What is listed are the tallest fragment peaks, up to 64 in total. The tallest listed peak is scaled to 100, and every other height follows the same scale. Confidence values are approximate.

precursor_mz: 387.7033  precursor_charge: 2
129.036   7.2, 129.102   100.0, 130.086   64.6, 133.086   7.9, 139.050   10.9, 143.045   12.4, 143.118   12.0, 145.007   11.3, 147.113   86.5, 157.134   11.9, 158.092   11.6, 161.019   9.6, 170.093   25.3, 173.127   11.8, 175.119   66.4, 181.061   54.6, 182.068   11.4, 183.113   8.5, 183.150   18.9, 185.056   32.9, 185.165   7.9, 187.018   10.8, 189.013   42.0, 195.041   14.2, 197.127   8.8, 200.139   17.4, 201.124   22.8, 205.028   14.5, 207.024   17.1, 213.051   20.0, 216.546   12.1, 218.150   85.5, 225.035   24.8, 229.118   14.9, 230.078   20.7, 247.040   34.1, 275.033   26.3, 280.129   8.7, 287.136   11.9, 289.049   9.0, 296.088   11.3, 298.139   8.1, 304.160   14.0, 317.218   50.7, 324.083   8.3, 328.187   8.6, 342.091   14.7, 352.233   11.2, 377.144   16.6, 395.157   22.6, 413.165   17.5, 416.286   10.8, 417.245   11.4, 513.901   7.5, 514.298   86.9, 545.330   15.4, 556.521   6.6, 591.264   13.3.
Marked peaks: 147.113 (y1) | 218.150 (y2) | 317.218 (y3) | 416.286 (y4) | 545.330 (y5) | 230.078 (b2) | 129.102 (y1-H2O) | 130.086 (y1-NH3) | 200.139 (y2-H2O) | 201.124 (y2-NH3) | 213.051 (b2-NH3) | 342.091 (b3-NH3) | 328.187 (EVV internal)
Potential peptides:
- DNEVVAK	confident, 99%
Formula: C32H55N9O13 | Matched intensity: 39% | Cleavages seen: 5 of 6 | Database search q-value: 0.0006 | Neutral mass: 773.392 Da | Residues whose order the peaks leave open: D1-N2

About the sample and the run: Species in the dataset: Candida albicans and Proteus mirabilis HI4320. Conditions of this sample: strain: HI4320; medium: KBM cell culture medium; treatment: none (unconditioned medium); time: 5 h. Enzyme used for proteolysis: trypsin. Acquired on Q Exactive HF.